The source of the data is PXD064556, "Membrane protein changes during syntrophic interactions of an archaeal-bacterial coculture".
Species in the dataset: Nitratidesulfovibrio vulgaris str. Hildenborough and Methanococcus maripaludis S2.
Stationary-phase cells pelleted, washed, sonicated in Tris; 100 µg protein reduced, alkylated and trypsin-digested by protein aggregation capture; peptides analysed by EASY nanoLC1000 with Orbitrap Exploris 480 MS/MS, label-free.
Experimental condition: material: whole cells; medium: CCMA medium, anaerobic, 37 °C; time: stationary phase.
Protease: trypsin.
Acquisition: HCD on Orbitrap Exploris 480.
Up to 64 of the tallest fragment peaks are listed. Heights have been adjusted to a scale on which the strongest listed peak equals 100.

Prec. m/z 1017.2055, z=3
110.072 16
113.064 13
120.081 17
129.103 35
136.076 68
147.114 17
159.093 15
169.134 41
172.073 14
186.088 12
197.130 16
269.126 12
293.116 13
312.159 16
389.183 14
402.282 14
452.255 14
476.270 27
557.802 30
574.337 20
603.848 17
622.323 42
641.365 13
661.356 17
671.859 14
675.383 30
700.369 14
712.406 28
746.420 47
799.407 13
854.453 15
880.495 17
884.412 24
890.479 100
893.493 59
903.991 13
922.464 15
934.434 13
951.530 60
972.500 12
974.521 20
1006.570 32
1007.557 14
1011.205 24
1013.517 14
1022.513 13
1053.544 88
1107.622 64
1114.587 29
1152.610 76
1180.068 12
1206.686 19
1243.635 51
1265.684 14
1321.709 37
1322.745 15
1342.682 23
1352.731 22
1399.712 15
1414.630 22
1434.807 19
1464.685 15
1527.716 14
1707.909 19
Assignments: 147.114 = y(1), 402.282 = y(3), 574.337 = y(5), 675.383 = y(6), 746.420 = y(7), 893.493 = y(8), 1006.570 = y(9), 1107.622 = y(10), 1206.686 = y(11), 603.848 = y(11) 2+, 1321.709 = y(12), 661.356 = y(12) 2+, 1434.807 = y(13), 1707.909 = y(16), 854.453 = y(16) 2+, 903.991 = y(17) 2+, 641.365 = b(5), 712.406 = b(6), 880.495 = b(8), 951.530 = b(9), 476.270 = b(9) 2+, 1114.587 = b(10), 557.802 = b(10) 2+, 1243.635 = b(11), 622.323 = b(11) 2+, 1342.682 = b(12), 671.859 = b(12) 2+, 1399.712 = b(13), 700.369 = b(13) 2+, 922.464 = b(17) 2+, 1022.513 = b(19) 2+, 1152.610 = b(21) 2+, 129.103 = y(1)-H2O, 799.407 = b(15)-H2O 2+, 1013.517 = b(19)-H2O 2+, 1011.205 = parent-H2O 3+, 293.116 = int(YE), 120.081 = F immonium, 136.076 = Y immonium
Match: EIRLEAPAAYEVGSELDVTLFATGDRVK
Confidence: firm
Formula: C135H217N35O45
Theoretical neutral mass: 3048.5768 Da
Cleavages seen: 19 of 27
Protein match: Large ribosomal subunit protein uL3 (rplC, Q72CI0)
Residues: 84-111
Taxon: Nitratidesulfovibrio vulgaris
Neutral mass: 3048.595 Da
Residues whose order the peaks leave open: E1-E5, P7-A8, S14-E15, G24-D25, R26-V27